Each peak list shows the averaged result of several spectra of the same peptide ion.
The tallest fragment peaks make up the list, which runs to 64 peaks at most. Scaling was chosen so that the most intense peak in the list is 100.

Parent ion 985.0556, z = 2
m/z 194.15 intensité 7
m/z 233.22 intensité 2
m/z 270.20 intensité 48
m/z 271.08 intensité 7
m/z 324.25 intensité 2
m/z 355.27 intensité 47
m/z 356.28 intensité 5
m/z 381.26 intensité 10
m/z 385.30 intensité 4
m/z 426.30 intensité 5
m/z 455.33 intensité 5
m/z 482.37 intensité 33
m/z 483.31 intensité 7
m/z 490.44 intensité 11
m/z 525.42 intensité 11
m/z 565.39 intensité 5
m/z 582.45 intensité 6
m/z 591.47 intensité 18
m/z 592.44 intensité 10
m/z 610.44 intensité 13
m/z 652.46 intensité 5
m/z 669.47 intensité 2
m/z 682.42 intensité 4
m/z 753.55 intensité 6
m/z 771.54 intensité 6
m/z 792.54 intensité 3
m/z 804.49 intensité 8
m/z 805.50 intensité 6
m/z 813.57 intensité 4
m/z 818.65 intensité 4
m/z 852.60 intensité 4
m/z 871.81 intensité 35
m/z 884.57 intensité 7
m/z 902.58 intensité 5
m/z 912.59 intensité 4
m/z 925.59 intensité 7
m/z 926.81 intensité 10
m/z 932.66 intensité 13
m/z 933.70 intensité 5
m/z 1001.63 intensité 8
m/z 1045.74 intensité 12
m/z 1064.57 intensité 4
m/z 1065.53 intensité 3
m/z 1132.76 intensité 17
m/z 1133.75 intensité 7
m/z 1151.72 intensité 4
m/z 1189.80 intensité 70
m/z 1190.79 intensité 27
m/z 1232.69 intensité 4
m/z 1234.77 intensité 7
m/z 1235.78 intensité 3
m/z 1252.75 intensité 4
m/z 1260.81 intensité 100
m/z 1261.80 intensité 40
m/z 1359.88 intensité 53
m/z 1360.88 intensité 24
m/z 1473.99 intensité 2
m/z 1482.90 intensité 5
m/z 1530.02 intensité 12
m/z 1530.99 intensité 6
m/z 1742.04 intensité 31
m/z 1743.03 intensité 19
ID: VQPDGLVAGSLDLLTMVLK
Match confidence: firm
Modified residues: none; Elemental formula: C88H153N21O27S; Intensity explained: 59%; Bond coverage: 10 of 18; Order taken from the database: V1-Q2, P3-D4, G5-L6, D12-L14, M16-K19
Ion assignments:
m/z 194.15 intensité 7 n/a
m/z 233.22 intensité 2 n/a
m/z 270.20 intensité 48 n/a
m/z 271.08 intensité 7 n/a
m/z 324.25 intensité 2 n/a
m/z 355.27 intensité 47 n/a
m/z 356.28 intensité 5 n/a
m/z 381.26 intensité 10 n/a
m/z 385.30 intensité 4 n/a
m/z 426.30 intensité 5 n/a
m/z 455.33 intensité 5 n/a
m/z 482.37 intensité 33 n/a
m/z 483.31 intensité 7 n/a
m/z 490.44 intensité 11 y4
m/z 525.42 intensité 11 n/a
m/z 565.39 intensité 5 n/a
m/z 582.45 intensité 6 a6
m/z 591.47 intensité 18 y5
m/z 592.44 intensité 10 n/a
m/z 610.44 intensité 13 b6
m/z 652.46 intensité 5 n/a
m/z 669.47 intensité 2 n/a
m/z 682.42 intensité 4 n/a
m/z 753.55 intensité 6 n/a
m/z 771.54 intensité 6 n/a
m/z 792.54 intensité 3 n/a
m/z 804.49 intensité 8 n/a
m/z 805.50 intensité 6 n/a
m/z 813.57 intensité 4 n/a
m/z 818.65 intensité 4 n/a
m/z 852.60 intensité 4 n/a
m/z 871.81 intensité 35 y17++
m/z 884.57 intensité 7 n/a
m/z 902.58 intensité 5 n/a
m/z 912.59 intensité 4 n/a
m/z 925.59 intensité 7 n/a
m/z 926.81 intensité 10 y18-H2O++
m/z 932.66 intensité 13 y8
m/z 933.70 intensité 5 y8 isotope
m/z 1001.63 intensité 8 n/a
m/z 1045.74 intensité 12 y9
m/z 1064.57 intensité 4 n/a
m/z 1065.53 intensité 3 n/a
m/z 1132.76 intensité 17 y10
m/z 1133.75 intensité 7 y10 isotope
m/z 1151.72 intensité 4 n/a
m/z 1189.80 intensité 70 y11
m/z 1190.79 intensité 27 y11 isotope
m/z 1232.69 intensité 4 n/a
m/z 1234.77 intensité 7 n/a
m/z 1235.78 intensité 3 n/a
m/z 1252.75 intensité 4 n/a
m/z 1260.81 intensité 100 y12
m/z 1261.80 intensité 40 y12 isotope
m/z 1359.88 intensité 53 y13
m/z 1360.88 intensité 24 n/a
m/z 1473.99 intensité 2 n/a
m/z 1482.90 intensité 5 n/a
m/z 1530.02 intensité 12 y15
m/z 1530.99 intensité 6 y15 isotope
m/z 1742.04 intensité 31 y17
m/z 1743.03 intensité 19 y17 isotope

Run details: This sample is of Zea mays origin. Ions fragmented via HCD. Low-resolution MS/MS; allow 0.5 m/z on fragment masses.